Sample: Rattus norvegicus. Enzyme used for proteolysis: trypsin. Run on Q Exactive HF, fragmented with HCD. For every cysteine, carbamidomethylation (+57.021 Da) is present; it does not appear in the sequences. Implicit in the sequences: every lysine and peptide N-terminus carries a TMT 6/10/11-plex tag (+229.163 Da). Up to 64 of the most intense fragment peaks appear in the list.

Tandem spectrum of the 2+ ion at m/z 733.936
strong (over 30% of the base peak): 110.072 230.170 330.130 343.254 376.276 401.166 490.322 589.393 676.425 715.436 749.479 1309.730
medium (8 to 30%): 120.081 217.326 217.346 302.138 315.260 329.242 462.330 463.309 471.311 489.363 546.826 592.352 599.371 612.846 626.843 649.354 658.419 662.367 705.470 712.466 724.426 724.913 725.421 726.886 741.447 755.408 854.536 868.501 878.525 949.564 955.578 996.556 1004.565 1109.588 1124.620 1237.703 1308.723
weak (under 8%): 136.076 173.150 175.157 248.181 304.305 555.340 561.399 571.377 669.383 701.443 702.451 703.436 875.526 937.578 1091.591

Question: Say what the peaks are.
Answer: 376.276 [y1] | 463.309 [y2] | 592.352 [y3] | 755.408 [y4] | 868.501 [y5] | 996.556 [y6] | 1124.620 [y7] | 343.254 [b1] | 471.311 [b2] | 599.371 [b3] | 712.466 [b4] | 875.526 [b5] | 1004.565 [b6] | 1091.591 [b7] | 315.260 [a1] | 571.377 [a3] | 725.421 [prec-NH3²⁺] | 136.076 [immonium Y] | 230.170 [whole tag]

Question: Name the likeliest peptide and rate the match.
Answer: LQQLYESK (confidence 0.99)
Probable co-eluting peptide: VLQGNITHCAEPYIK (3+), giving 489.363 [y2] | 741.447 [b5] | 749.479 [y4] | 854.536 [b6] | 878.525 [y5] | 955.578 [b7] | 1109.588 [y7]